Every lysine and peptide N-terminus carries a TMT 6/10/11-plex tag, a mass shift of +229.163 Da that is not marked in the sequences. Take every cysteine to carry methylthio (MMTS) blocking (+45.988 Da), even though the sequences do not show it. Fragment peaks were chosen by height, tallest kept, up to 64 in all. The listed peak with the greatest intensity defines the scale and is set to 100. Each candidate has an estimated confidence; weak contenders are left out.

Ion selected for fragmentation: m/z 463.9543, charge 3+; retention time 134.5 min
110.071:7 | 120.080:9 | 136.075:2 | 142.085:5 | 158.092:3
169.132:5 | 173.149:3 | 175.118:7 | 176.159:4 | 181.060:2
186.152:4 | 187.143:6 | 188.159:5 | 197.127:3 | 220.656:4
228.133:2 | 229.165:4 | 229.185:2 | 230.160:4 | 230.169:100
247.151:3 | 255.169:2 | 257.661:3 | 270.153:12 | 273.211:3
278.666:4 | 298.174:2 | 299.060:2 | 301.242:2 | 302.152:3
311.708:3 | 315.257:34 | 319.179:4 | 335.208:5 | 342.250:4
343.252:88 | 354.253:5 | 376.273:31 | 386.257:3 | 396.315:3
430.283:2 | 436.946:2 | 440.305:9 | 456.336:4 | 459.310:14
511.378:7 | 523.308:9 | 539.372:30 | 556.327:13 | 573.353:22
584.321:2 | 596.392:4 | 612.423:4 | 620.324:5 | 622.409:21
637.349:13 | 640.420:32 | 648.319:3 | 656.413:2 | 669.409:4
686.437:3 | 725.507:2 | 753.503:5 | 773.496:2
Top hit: IPVTLNM[Oxidation]K, probability 99%
Modified residues: oxidation on M7
Chemical formula: C57[13C]8H114N12[15N]2O16S
Matched intensity: 73%
Bond coverage: 7 of 7
Precursor neutral mass: 1388.841 Da
Residues whose order the peaks leave open: none
Fragment ions: 169.132 is PV-CO internal, 197.127 is PV internal, 228.133 is LN internal, 230.169 is cleaved tag, 298.174 is PVT internal, 315.257 is a1, 319.179 is y3++, 343.252 is b1, 376.273 is y1, 440.305 is b2, 459.310 is y2-CH4SO, 511.378 is a3, 523.308 is y2, 539.372 is b3, 573.353 is y3-CH4SO, 612.423 is a4, 620.324 is y3-NH3, 622.409 is b4-H2O, 637.349 is y3, 640.420 is b4, 686.437 is y4-CH4SO, 725.507 is a5, 753.503 is b5

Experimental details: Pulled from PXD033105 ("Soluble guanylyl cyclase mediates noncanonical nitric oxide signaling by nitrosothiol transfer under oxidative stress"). The study's record names Mus musculus and Rattus norvegicus. Proteins digested with trypsin, TMT 10-plex labelled, pooled, high-pH RP fractionated; biotinylated (formerly S-nitrosated) peptides enriched by avidin affinity; nano-LC C18 on Orbitrap, data-dependent CID MS/MS. The proteins had been digested by trypsin. MS instrument: Q Exactive HF.